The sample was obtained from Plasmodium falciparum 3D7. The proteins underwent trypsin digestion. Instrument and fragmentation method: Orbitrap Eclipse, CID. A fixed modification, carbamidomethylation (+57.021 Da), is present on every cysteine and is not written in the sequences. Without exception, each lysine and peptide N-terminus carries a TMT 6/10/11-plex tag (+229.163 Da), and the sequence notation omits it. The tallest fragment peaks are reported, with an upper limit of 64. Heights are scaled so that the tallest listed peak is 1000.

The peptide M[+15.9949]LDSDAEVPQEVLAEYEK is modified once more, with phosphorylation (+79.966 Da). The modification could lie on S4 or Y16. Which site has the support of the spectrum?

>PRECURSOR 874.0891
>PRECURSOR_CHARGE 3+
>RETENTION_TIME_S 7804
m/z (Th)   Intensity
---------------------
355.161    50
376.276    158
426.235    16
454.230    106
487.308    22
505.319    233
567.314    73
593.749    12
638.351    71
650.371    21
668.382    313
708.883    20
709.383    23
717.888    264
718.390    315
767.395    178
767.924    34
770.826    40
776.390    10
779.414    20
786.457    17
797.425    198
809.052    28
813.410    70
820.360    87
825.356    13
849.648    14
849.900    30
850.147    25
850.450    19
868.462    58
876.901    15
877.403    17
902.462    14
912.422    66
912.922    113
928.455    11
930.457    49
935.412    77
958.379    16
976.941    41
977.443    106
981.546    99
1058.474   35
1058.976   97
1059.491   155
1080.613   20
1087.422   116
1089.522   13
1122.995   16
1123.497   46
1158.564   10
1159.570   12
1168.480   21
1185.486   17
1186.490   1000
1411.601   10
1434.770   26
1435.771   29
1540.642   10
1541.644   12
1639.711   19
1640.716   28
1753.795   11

y3 at 668.382, y10(2+) at 717.888 and b8 at 1186.490 will fit S4 but will not fit Y16. Position of the modification: S4. Written out: M[+15.9949]LDS[+79.9663]DAEVPQEVLAEYEK.

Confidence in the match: very high
Annotation:
- int PQE, 355.161
- y1, 376.276
- int EVPQ, 454.230
- y2-H2O, 487.308
- y2, 505.319
- int PQEVL, 567.314
- int PQEVLA, 638.351
- y3-H2O, 650.371
- y3, 668.382
- y10-H2O(2+), 708.883
- y10-H2O(2+) iso1, 709.383
- y10(2+), 717.888
- y10(2+) iso1, 718.390
- y4-H2O, 779.414
- y4, 797.425
- y5-H2O, 850.450
- y5, 868.462
- b6, 958.379
- y6, 981.546
- y7, 1080.613
- b7, 1087.422
- b8-H2O, 1168.480
- b8, 1186.490
- b10, 1411.601
- y10, 1434.770
- y10 iso1, 1435.771
- b11, 1540.642
- b11 iso1, 1541.644
- b12, 1639.711
- b12 iso1, 1640.716